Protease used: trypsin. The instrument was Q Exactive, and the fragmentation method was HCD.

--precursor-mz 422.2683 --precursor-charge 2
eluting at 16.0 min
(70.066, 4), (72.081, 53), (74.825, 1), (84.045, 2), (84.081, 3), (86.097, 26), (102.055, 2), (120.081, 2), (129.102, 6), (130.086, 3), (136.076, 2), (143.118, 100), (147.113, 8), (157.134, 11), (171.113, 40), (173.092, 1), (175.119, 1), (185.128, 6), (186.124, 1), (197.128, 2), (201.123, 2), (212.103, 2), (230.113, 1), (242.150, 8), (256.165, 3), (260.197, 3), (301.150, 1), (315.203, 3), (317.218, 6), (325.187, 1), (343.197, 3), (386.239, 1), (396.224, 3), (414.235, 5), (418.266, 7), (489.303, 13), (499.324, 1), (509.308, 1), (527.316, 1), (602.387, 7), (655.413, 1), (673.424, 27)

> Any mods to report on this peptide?
None.

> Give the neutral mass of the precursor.
Result 842.522 Da; calc: (m/z − 1.00728) × 2.

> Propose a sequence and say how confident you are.
AVAIATGIK (99%)

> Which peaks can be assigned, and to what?
V immonium at 72.08, K-17 immonium at 84.08, L/I immonium at 86.10, y1-18 at 129.10, y1-17 at 130.09, a2 at 143.12, y1 at 147.11, int. AI-28 at 157.13, b2 at 171.11, int. AT at 173.09, int. AI at 185.13, y4-17^2 at 201.12, int. ATG-18 at 212.10, int. ATG at 230.11, b3 at 242.15, int. AIA at 256.17, y2 at 260.20, y3 at 317.22, int. IATG at 343.20, y4 at 418.27, y5 at 489.30, a6 at 499.32, b6-18 at 509.31, b6 at 527.32, y6 at 602.39, y7-18 at 655.41, y7 at 673.42

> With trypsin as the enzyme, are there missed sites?
None present.